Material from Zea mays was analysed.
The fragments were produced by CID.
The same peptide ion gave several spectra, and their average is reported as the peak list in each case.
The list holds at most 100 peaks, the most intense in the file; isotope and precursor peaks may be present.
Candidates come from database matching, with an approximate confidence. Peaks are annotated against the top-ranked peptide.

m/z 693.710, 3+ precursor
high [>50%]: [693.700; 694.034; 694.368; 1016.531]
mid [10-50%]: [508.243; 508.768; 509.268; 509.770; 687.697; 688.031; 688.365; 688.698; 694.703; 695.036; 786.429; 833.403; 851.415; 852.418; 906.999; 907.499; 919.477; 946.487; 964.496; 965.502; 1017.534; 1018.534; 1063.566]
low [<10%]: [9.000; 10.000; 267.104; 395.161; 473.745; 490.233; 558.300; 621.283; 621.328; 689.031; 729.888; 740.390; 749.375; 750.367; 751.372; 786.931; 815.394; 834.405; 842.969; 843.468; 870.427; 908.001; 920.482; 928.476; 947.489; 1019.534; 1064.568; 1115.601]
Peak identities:
267.10	b2
395.16	b3
473.75	b8-H2O++
490.23	b4-H2O
508.24	b4
508.77	y9++
509.27	y9++ isotope
509.77	y9++ 2nd isotope
558.30	y10++
621.28	y5
621.33	b5
687.70	precursor-H2O+++
688.03	precursor-H2O+++ isotope
688.37	precursor-H2O+++ 2nd isotope
688.70	precursor-H2O+++ 3rd isotope
693.70	precursor+++
694.03	precursor+++ isotope
694.37	precursor+++ 2nd isotope
694.70	precursor+++ 3rd isotope
729.89	y13++
749.38	y6
750.37	b6
751.37	b6 isotope
786.43	y14++
786.93	y14++ isotope
833.40	b7-H2O
834.41	b7-H2O isotope
842.97	y15++
843.47	y15++ isotope
851.42	b7
852.42	b7 isotope
907.00	y16++
907.50	y16++ isotope
908.00	y16++ 2nd isotope
919.48	y8
920.48	y8 isotope
946.49	b8-H2O
947.49	b8-H2O isotope
964.50	b8
965.50	b8 isotope
1016.53	y9
1017.53	y9 isotope
1018.53	y9 2nd isotope
1019.53	y9 3rd isotope
1063.57	b9
1064.57	b9 isotope
1115.60	y10
Suggested sequence: EHQIIETLVPGLKDEVMK - very high, 99%
Mods: none | Chemical formula: C92H155N23O29S | Share of listed intensity explained: 95% | Bond coverage: 11 of 17 | Order not fixed by the main ion series: E1-H2, G11-L12, D14-K18